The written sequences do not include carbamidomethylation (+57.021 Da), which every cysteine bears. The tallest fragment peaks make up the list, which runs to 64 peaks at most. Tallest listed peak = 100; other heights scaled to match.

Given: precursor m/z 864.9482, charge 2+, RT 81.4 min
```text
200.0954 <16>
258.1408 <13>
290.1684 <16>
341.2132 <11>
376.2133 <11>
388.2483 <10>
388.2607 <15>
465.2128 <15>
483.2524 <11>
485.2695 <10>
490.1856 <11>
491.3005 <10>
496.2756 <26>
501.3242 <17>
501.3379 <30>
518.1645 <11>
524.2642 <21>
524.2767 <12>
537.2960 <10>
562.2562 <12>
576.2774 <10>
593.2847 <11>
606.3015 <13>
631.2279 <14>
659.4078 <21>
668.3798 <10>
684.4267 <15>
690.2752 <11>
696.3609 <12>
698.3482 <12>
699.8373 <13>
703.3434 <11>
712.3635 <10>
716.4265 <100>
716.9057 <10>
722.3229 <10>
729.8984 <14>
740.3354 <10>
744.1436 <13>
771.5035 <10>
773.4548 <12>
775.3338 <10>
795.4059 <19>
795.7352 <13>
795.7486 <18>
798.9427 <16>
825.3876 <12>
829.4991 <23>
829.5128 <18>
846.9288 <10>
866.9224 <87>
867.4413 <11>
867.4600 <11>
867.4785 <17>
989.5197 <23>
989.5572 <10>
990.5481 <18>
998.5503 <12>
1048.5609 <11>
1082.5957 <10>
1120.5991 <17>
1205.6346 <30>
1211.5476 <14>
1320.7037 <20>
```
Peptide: (pyro)-QVAELSECIGSALIQK (probable)
Modified residues: cyclisation to pyroglutamate on the N-terminus | Formula: C74H125N19O26S | Error: +3.2 ppm | Backbone bonds with an ion: 7 of 15 | Organism: Homo sapiens | Order not shown by the fragments: Q1-L5, S6-E7, S11-A12, I14-K16
Peak labels: 716.4265 [y7]; 501.3379 [y4]; 1205.6346 [y11]; 496.2756 [a5]; 659.4078 [y6]; 829.5128 [y8]; 388.2607 [y3]; 1211.5476 [b12-NH3]; 258.1408 [y2-NH3]; 524.2767 [b5]; 593.2847 [b6-H2O]; 740.3354 [b7]; 722.3229 [b7-H2O]; 989.5572 [y9]

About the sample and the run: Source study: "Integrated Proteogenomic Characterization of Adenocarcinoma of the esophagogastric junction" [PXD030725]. Species: Homo sapiens. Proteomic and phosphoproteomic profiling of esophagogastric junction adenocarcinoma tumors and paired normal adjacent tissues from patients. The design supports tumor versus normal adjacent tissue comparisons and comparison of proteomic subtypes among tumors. The sample: material: esophagogastric junction tissue. Proteolysis: trypsin. The instrument was autoflex.